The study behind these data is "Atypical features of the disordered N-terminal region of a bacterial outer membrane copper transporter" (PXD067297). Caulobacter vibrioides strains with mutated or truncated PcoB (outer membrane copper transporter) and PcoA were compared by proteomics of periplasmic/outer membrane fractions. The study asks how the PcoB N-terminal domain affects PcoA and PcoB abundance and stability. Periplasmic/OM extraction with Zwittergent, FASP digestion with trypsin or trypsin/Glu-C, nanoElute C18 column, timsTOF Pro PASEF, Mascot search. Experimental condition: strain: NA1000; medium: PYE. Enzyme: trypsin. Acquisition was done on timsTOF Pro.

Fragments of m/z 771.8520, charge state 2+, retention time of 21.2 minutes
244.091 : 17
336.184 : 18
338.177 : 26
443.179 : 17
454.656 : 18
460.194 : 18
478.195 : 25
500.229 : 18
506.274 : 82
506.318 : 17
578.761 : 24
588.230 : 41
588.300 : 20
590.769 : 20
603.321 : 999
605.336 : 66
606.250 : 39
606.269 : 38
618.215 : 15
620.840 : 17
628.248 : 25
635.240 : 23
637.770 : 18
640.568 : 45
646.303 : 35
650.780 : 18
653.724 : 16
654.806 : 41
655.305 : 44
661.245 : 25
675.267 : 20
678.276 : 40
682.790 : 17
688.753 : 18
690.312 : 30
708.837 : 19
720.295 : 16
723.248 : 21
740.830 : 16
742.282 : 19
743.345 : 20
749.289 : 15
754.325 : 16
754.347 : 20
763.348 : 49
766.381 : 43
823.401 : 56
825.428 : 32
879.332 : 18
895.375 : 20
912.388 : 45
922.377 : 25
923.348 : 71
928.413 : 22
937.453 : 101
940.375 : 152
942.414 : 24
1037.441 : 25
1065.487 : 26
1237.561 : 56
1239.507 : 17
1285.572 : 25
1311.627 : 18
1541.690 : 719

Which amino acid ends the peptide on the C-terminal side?
That is arginine (R).

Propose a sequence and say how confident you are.
YAAGDQNGYPPAYR
Estimated confidence: near certain

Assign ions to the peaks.
- DQ internal, 244.091
- y2+, 338.177
- b5+, 478.195
- y4+, 506.274
- b6-H2O+, 588.230
- y10++, 590.769
- y5+, 603.321
- b6+, 606.250
- y12++, 654.806
- y12++ M+1, 655.305
- y13++, 690.312
- b7+, 720.295
- parent-NH3++, 763.348
- y6+, 766.381
- y7+, 823.401
- a9+, 912.388
- b9-H2O+, 922.377
- b9-NH3+, 923.348
- y8+, 937.453
- b9+, 940.375
- b10+, 1037.441
- y11+, 1237.561

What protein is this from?
Imidazolonepropionase related amidohydrolase (CCNA_02051, A0A0H3C8U8), residues 437 to 450.

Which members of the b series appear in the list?
b5, b6, b7, b9 and b10.